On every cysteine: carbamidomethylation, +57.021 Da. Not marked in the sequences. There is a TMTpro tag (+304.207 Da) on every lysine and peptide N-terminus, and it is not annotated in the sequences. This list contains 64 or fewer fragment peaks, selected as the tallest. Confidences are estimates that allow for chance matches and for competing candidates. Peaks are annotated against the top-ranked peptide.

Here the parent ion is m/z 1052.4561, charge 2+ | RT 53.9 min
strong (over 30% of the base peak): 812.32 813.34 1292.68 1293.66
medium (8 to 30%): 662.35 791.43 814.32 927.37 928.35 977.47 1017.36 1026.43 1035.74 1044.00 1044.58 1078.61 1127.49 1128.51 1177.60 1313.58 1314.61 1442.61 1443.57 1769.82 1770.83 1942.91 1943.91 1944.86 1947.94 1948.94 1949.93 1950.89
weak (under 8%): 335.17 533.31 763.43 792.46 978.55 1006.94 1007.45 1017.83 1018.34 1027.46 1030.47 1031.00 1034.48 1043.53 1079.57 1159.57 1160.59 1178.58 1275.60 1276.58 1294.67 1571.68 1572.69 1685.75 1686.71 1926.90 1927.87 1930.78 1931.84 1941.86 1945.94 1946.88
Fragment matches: 335.17 -> y2; 533.31 -> b2; 662.35 -> b3; 763.43 -> a4; 791.43 -> b4; 792.46 -> b4 isotope; 812.32 -> y6; 813.34 -> y6 isotope; 927.37 -> y7; 928.35 -> y7 isotope; 977.47 -> b5; 978.55 -> b5 isotope; 1026.43 -> y8; 1027.46 -> y8 isotope; 1043.53 -> precursor-H2O²⁺; 1078.61 -> b6; 1079.57 -> b6 isotope; 1127.49 -> y9; 1128.51 -> y9 isotope; 1159.57 -> b7-H2O; 1177.60 -> b7; 1178.58 -> b7 isotope; 1275.60 -> b8-NH3; 1276.58 -> b8-NH3 isotope; 1292.68 -> b8; 1293.66 -> b8 isotope; 1313.58 -> y10; 1314.61 -> y10 isotope; 1442.61 -> y11; 1443.57 -> y11 isotope; 1571.68 -> y12; 1572.69 -> y12 isotope; 1685.75 -> y13; 1686.71 -> y13 isotope; 1769.82 -> b12; 1770.83 -> b12 isotope
Top candidate: NNEEWTVDSCTECR
Confidence: confident
Chemical formula: C78[13C]7H131N23[15N]2O33S2
Monoisotopic mass: 2102.8958 Da
Mass error: +0.9 ppm
Backbone bonds with an ion: 9 of 13
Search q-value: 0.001
Precursor neutral mass: 2102.898 Da

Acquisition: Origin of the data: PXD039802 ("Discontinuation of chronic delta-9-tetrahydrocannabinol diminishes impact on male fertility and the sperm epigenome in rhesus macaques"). The sample originates from Macaca mulatta. The sample: run type: fraction series; material: seminal fluid; mixed conditions: pre-THC, moderate THC, heavy THC and post-discontinuation samples plus pooled reference. Peptides were produced with trypsin as the protease. What were the spectra measured on? Orbitrap Fusion. MS2 resolution: low (0.5 m/z tolerance).